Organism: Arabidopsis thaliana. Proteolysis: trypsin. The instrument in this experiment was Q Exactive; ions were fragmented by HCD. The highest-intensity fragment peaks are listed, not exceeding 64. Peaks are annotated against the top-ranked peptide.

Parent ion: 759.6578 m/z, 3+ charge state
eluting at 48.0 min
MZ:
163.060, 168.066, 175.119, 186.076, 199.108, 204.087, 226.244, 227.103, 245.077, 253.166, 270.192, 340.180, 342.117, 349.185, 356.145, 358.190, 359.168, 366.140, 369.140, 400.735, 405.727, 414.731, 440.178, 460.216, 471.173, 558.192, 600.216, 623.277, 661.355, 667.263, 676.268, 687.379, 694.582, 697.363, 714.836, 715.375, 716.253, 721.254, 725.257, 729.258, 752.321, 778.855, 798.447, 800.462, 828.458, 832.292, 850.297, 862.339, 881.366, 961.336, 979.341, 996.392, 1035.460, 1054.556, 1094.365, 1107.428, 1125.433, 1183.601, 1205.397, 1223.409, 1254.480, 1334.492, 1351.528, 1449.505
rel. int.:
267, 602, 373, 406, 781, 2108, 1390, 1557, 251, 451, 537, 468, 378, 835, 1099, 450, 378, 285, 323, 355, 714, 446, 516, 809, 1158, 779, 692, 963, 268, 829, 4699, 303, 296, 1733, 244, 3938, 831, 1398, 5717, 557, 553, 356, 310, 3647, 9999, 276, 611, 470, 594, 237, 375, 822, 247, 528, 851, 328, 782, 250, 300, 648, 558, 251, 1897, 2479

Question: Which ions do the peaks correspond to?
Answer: 175.12 (y1), 342.12 (y2), 558.19 (y4), 721.25 (y5), 850.30 (y6), 979.34 (y7), 1094.37 (y8), 1223.41 (y9), 1449.51 (y11), 725.26 (y11++), 270.19 (b2), 715.38 (b7), 358.19 (b7++), 828.46 (b8), 414.73 (b8++), 1054.56 (b10), 1183.60 (b11), 778.86 (b14++), 359.17 (y3-H3PO4), 460.22 (y4-H3PO4), 623.28 (y5-H3PO4), 752.32 (y6-H3PO4), 832.29 (y6-H2O), 881.37 (y7-H3PO4), 961.34 (y7-H2O), 996.39 (y8-H3PO4), 1125.43 (y9-H3PO4), 1205.40 (y9-H2O), 1254.48 (y10-H3PO4), 1351.53 (y11-H3PO4), 676.27 (y11-H3PO4++), 716.25 (y11-H2O++), 253.17 (b2-NH3), 697.36 (b7-H2O), 349.19 (b7-H2O++), 405.73 (b8-H2O++), 687.38 (a7), 800.46 (a8), 199.11 (internal-PE-CO), 227.10 (internal-PE), 245.08 (internal-ED), 356.15 (internal-PEE), 471.17 (internal-PEED), 600.22 (internal-PEEDE), 729.26 (internal-PEEDEE)

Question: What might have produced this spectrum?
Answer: LRPSSSSIPEEDEEYTDS[+79.9663]R 98%